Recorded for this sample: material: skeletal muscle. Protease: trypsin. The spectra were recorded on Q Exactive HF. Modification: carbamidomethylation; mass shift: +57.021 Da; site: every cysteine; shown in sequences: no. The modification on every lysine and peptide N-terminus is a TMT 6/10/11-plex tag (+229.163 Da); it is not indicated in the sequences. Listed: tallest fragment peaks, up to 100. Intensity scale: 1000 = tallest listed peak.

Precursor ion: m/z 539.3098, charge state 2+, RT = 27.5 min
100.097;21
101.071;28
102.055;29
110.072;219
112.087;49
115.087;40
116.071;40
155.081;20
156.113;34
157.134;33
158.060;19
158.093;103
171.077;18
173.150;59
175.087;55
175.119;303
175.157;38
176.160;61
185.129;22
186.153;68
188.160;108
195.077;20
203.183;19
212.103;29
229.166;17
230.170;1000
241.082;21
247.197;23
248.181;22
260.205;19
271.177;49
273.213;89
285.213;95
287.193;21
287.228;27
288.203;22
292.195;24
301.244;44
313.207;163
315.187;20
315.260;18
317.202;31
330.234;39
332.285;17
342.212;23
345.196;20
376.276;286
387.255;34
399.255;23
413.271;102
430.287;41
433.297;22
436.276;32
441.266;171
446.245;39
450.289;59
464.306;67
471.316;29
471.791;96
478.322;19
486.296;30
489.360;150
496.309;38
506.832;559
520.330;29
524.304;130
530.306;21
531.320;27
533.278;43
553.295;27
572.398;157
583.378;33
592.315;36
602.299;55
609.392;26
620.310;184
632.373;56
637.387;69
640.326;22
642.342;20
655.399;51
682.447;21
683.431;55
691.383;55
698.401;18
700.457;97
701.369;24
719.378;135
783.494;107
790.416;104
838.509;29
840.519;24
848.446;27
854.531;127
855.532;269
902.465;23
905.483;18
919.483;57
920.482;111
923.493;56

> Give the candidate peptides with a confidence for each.
SESSVALR
Certainty: near certain, 99%
Alternatives: nothing close

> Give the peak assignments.
102.06: imm(E); 112.09: imm(R-NH3); 158.09: y1-NH3; 175.12: y1; 230.17: intact tag; 271.18: y2-NH3; 288.20: y2; 317.20: b1; 342.21: y3-NH3; 446.25: b2; 530.31: precursor-H2O++; 533.28: b3; 592.32: a4; 602.30: b4-H2O; 620.31: b4; 632.37: y6; 691.38: a5; 701.37: b5-H2O; 719.38: b5; 790.42: b6

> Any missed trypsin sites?
No missed sites.

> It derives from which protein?
EH domain-binding protein 1-like protein 1 (Ehbp1l1, Q99MS7), residues 886 to 893.

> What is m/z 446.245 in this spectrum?
m/z 446.245 is assigned as b2, that is, the first 2 residues (SE), charge 1+.

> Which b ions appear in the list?
b1, b2, b3, b4, b5 and b6.